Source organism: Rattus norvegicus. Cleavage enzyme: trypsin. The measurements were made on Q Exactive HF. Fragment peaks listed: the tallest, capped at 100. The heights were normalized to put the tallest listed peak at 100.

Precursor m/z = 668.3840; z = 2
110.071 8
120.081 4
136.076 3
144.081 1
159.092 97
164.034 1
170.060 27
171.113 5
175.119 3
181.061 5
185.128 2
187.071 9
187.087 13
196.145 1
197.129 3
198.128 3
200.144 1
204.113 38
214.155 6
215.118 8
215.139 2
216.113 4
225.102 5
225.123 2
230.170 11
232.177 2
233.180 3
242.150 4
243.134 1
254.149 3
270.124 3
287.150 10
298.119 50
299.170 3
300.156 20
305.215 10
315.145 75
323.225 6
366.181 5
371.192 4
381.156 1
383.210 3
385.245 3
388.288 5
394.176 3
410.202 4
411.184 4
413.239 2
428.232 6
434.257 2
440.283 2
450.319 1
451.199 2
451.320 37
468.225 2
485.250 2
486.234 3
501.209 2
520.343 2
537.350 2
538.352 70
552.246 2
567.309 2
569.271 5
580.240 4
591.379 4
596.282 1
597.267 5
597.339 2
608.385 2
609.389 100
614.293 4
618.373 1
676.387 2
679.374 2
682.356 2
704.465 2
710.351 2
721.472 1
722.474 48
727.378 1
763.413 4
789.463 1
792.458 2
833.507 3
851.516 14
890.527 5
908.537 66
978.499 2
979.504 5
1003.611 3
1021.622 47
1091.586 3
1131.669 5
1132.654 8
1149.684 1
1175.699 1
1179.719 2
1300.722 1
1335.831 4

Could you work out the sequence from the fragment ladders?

Precursor: m/z 668.3840; charge: 2+; neutral mass: 1334.753 Da.

For the y series, read from the C-terminus and start from water plus a proton (19.018):
y1 451.320: +432.302 = K(+304.21)
y2 538.352: +87.032 = S
y3 609.389: +71.037 = A
y4 722.474: +113.085 = L/I
y5 851.516: +129.042 = E
y6 908.537: +57.021 = G
y7 1021.622: +113.085 = L/I
y8 1149.684: +128.062 = Q
Interval from the last y ion to the full peptide (MH+): 186.08 = W

b series read N-terminus first; origin at a proton (1.007):
b2 315.145: +314.138 = a gap that could be Q + W
b3 428.232: +113.087 = L/I
b4 485.250: +57.018 = G
b5 614.293: +129.043 = E
b6 727.378: +113.085 = L/I
From the last b ion to the whole peptide (MH+, less water): 590.37 = an unread stretch

Peptide: WQIGEIASK(tmtpro) | calculated mass: 1334.752 Da. Telling L from I takes more than these masses.

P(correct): 0.99
Ions assigned: imm(W) (159.092) | internal IG (171.113) | internal IA (185.128) | internal GE (187.071) | internal QI-CO (214.155) | internal EI-CO (215.139) | internal EI-H2O (225.123) | internal QI (242.150) | internal EI (243.134) | a2 (287.150) | b2-NH3 (298.119) | internal QIG (299.170) | internal IGE (300.156) | cleaved tag (305.215) | b2 (315.145) | internal GEIA (371.192) | internal IGEI (413.239) | b3 (428.232) | y1 (451.320) | b4-NH3 (468.225) | b4 (485.250) | y2-H2O (520.343) | y2 (538.352) | y3-H2O (591.379) | b5-H2O (596.282) | b5-NH3 (597.267) | y3 (609.389) | b5 (614.293) | y4-H2O (704.465) | b6-NH3 (710.351) | y4 (722.474) | b6 (727.378) | y5-H2O (833.507) | y5 (851.516) | y6-H2O (890.527) | y6 (908.537) | y7-H2O (1003.611) | y7 (1021.622) | y8-H2O (1131.669) | y8-NH3 (1132.654) | y8 (1149.684)